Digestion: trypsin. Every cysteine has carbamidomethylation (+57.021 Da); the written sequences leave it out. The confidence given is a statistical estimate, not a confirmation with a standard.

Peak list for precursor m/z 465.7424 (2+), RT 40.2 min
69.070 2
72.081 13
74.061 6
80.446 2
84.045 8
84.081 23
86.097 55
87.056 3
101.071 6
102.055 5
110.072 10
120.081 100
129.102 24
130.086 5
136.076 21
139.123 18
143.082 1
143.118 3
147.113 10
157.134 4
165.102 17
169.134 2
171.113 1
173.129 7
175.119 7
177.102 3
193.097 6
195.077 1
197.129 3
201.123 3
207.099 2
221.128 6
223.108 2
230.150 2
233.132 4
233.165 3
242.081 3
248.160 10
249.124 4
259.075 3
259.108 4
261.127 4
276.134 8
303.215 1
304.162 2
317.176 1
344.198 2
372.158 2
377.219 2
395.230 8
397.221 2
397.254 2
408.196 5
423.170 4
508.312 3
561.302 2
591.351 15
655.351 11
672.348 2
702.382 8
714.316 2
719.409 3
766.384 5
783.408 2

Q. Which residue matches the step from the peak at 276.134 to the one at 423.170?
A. Between the peaks lies a gap of 147.036, matching methionine (M) with oxidation, for which the residue mass is 147.035.

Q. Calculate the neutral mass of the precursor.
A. In daltons, 929.470, from (m/z − 1.00728) × 2.

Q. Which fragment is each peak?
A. 147.11 = y1, 248.16 = y2, 395.23 = y3, 508.31 = y4, 655.35 = y5, 783.41 = y6, 276.13 = b2, 423.17 = b3, 129.10 = y1-H2O, 130.09 = y1-NH3, 230.15 = y2-H2O, 377.22 = y3-H2O, 591.35 = y5-CH4SO, 719.41 = y6-CH4SO, 766.38 = y6-NH3, 259.11 = b2-NH3, 221.13 = int. FT-CO, 233.13 = int. M[+15.9949]L-CO, 249.12 = int. FT, 261.13 = int. M[+15.9949]L, 408.20 = int. M[+15.9949]LF, 74.06 = imm T, 84.05 = imm Q-NH3, 84.08 = imm K-NH3, 86.10 = imm L/I, 101.07 = imm Q, 120.08 = imm F

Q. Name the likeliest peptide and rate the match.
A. FQM[+15.9949]LFTK 99%